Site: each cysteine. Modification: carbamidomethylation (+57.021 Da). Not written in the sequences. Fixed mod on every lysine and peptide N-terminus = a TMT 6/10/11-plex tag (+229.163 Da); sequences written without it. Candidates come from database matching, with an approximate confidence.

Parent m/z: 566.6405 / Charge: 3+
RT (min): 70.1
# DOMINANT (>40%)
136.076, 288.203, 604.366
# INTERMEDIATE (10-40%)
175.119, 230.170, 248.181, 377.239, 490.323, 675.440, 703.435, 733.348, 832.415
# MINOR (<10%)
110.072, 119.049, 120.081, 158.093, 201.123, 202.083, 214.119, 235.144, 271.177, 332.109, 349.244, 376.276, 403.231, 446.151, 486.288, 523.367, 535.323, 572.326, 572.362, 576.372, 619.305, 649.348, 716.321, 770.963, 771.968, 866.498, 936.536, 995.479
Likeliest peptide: FLNVYVNSEDIR (0.99)
Modified residues: only the fixed ones; Elemental formula: C74[13C]4H121N18[15N]O23; Calculated monoisotopic mass: 1696.8987 Da
Fragment ions:
120.081	F immonium
136.076	Y immonium
158.093	y1-17
175.119	y1
202.083	internal-NS
214.119	internal-NV
230.170	intact tag
271.177	y2-17
288.203	y2
332.109	internal-SED
349.244	a1
377.239	b1
403.231	y3
446.151	internal-NSED
490.323	b2
576.372	a3
604.366	b3
619.305	y5
675.440	a4
703.435	b4
716.321	y6-17
733.348	y6
832.415	y7
866.498	b5
995.479	y8

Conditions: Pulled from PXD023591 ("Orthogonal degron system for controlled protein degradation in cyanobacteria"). The sample comes from Synechococcus elongatus PCC 7942 = FACHB-805. Sample conditions: strain: PCC 7942; method: TMT labelling, nanoLC-MS/MS Q Exactive HF-X, HCD DDA; mixed conditions: uninduced, 2 h induced, 4 h induced degron system (3 replicates each). Protease: trypsin.